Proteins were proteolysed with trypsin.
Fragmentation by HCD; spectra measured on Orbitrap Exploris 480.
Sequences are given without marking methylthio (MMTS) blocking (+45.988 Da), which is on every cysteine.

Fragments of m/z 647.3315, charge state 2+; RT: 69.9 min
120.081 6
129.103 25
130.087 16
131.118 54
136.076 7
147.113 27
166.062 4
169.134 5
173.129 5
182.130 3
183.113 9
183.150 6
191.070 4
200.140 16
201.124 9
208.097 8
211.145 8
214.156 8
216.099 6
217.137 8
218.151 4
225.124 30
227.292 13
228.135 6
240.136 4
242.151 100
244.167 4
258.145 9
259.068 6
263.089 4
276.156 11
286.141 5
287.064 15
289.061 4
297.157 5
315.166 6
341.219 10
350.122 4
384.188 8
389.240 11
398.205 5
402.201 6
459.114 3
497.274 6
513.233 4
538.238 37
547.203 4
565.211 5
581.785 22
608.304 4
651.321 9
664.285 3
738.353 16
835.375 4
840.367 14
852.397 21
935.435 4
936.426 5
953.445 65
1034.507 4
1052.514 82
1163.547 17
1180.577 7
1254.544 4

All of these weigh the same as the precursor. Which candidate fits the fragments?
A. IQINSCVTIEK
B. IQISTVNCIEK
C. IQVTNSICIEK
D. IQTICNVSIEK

Answer: C
For the b and y ions, the match counts are 7 for A, 8 for B, 12 for C and 6 for D.

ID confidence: 0.99
Ion assignments: y1-H2O (129.103), y1-NH3 (130.087), y1 (147.113), int VT-CO (173.129), int VT-H2O (183.113), int QV-CO (200.140), int VT (201.124), a2 (214.156), int TN (216.099), b2-NH3 (225.124), int QV (228.135), b2 (242.151), y2-H2O (258.145), int IC (263.089), y2 (276.156), int VTN-H2O (297.157), int VTN (315.166), b3 (341.219), int SIC (350.122), y3 (389.240), int VTNS (402.201), y4 (538.238), y10-H2O^2 (581.785), y5 (651.321), y6 (738.353), y7-NH3 (835.375), y7 (852.397), y8-H2O (935.435), y8-NH3 (936.426), y8 (953.445), y9-H2O (1034.507), y9 (1052.514), y10-NH3 (1163.547), y10 (1180.577)